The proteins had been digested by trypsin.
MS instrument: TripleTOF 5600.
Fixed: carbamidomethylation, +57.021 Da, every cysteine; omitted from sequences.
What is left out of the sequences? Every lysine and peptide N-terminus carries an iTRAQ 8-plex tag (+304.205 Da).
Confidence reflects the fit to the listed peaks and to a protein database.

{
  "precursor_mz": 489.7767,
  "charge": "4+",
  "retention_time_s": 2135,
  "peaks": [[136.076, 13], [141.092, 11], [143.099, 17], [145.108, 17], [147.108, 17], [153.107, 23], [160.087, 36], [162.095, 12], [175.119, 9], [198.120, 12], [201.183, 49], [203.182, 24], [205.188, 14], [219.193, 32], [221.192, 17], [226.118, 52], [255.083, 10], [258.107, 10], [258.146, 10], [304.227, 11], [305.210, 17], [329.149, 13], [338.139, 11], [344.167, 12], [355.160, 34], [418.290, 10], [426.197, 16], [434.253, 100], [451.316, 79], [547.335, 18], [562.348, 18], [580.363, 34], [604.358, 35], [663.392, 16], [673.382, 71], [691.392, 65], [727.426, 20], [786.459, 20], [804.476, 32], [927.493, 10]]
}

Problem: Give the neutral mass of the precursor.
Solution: First m/z − 1.00728, then × 4: 1955.078 Da.

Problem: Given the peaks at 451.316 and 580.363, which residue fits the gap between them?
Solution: Between the peaks lies a gap of 129.047, matching glutamate (E), for which the residue mass is 129.043.

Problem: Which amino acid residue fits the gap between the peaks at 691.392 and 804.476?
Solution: Difference 113.084, in line with leucine or isoleucine (L/I) (residue mass 113.084).

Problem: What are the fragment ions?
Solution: b1 = 434.253 | y1 = 451.316 | b4-H2O = 673.382 | b4 = 691.392 | PQ internal = 226.118 | b3 = 604.358 | y2 = 580.363 | PQE internal = 355.160 | b5 = 804.476 | y3 = 727.426 | b5-H2O = 786.459 | y2-H2O = 562.348 | b2 = 547.335 | intact tag = 305.210 | a4 = 663.392 | PQEA internal = 426.197 | QE internal = 258.107 | LGS internal = 258.146 | y5 = 927.493

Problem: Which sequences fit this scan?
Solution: ELGSLPQEAFEK, probability 99%

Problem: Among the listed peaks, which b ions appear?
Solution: b1, b2, b3, b4 and b5.

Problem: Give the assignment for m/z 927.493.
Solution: At m/z 927.493 the ion is y5, which denotes the last 5 residues (EAFEK), charge 1+.

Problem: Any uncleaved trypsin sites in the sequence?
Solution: The peptide contains none.